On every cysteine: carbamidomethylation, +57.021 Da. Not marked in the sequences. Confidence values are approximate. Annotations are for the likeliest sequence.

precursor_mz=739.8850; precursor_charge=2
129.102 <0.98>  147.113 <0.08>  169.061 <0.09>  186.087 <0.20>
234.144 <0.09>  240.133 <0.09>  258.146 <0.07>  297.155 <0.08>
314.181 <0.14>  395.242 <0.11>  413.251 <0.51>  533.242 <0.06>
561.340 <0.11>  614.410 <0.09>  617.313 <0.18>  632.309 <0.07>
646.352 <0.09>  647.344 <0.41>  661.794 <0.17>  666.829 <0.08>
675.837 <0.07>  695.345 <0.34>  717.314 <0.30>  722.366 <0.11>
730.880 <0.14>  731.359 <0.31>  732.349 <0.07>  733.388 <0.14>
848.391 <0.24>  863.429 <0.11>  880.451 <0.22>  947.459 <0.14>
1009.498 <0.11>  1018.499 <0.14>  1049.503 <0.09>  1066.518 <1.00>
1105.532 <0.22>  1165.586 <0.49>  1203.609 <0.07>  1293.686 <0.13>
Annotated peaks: 147.113 y1 +K, 646.352 y6, 733.388 y7 +S, 880.451 y8 +F, 1009.498 y9 +E, 1066.518 y10 +G, 1165.586 y11 +V, 1293.686 y12 +K, 647.344 y12++, 186.087 b2 +GQ, 314.181 b3 +K, 413.251 b4 +V, 1203.609 b12, 666.829 b13++ +E, 129.102 y1-H2O, 258.146 y2-H2O, 863.429 y8-NH3, 169.061 b2-NH3, 297.155 b3-NH3, 395.242 b4-H2O, 730.880 parent-H2O++
Suggested sequence: GQKVGEFSGANKEK
Assignment confidence: near certain, 99%
Formula: C63H103N19O22
Calculated monoisotopic mass: 1477.7525 Da
Mass error: +2.0 ppm
Matched intensity: 64%
Bonds covered: 9 of 13
Taxon: Homo sapiens
Observed mass: 1477.755 Da
Order not fixed by the main ion series: G1-Q2, G9-K12
Probable co-eluting peptide: MDKSAVGHEYQSK (2+, m/z 740.35): 234.144 y2, 533.242 b5, 632.309 b6, 848.391 y7, 947.459 y8, 1018.499 y9, 1105.532 y10

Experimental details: organism=Homo sapiens. The fragmentation method was HCD.